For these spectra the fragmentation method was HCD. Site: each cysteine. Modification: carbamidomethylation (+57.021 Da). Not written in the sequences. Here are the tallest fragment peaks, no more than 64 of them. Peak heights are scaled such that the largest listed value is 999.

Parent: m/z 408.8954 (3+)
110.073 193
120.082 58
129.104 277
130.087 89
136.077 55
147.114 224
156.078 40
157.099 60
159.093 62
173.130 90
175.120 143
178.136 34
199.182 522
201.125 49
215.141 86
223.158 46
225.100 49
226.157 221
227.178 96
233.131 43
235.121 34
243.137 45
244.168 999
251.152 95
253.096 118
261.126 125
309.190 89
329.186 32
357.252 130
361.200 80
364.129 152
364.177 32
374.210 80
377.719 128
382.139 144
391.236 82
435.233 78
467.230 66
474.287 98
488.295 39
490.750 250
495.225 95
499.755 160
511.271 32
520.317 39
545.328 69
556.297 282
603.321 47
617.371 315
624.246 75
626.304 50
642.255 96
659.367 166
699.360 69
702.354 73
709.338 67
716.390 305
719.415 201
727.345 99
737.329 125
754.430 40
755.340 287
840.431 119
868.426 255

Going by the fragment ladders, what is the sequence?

The precursor sits at m/z 408.8954 with charge 3+, so the neutral mass is 1223.664 Da.

y series | from C-terminus | start H2O + H+ (19.018):
y1 147.114: +128.096 = K
y2 244.168: +97.054 = P
y3 357.252: +113.084 = L/I
y4 520.317: +163.065 = Y
y5 617.371: +97.054 = P
y6 754.430: +137.059 = H
Remainder from the last y ion to MH+: 470.24 = an unresolved gap

For the b series, read from the N-terminus and start from a proton (1.007):
b2 227.178: +226.171 = a gap consistent with L/I + L/I
b ion 868.426: +641.248 = an unresolved gap
Delta mass, final b ion to full peptide (MH+ minus water): 338.24 = an unresolved gap

b 227.178 plus y 754.430 differs from the neutral mass plus two protons by 244.07 = possibly D + E, or M(+15.99) + P (order not shown)

Partial sequence: [226.171][244.07]HPYLPK. Mass does not tell L from I, so L stands for either.

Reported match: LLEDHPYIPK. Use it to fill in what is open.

Gap 226.171 -> LL (226.168)
Gap 244.07 -> ED (244.070)
Whole peptide: calculated 1223.655 Da, measured 1223.664.

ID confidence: confident
Assignments: 110.07 is Imm-H, 129.10 is y1-H2O, 130.09 is y1-NH3, 136.08 is Imm-Y, 147.11 is y1, 199.18 is a2, 215.14 is internal-LE-CO, 225.10 is internal-DH-CO, 226.16 is y2-H2O, 227.18 is b2, 233.13 is internal-PY-CO, 235.12 is internal-HP, 243.14 is internal-LE, 244.17 is y2, 253.10 is internal-DH, 261.13 is internal-PY, 309.19 is y5(2+), 357.25 is y3, 364.13 is internal-EDH-H2O, 374.21 is internal-PYI, 377.72 is y6(2+), 382.14 is internal-EDH, 435.23 is y7(2+), 490.75 is y8-H2O(2+), 495.23 is internal-LEDH, 499.76 is y8(2+), 511.27 is internal-HPYI, 520.32 is y4, 556.30 is y9(2+), 617.37 is y5, 754.43 is y6, 840.43 is a7, 868.43 is b7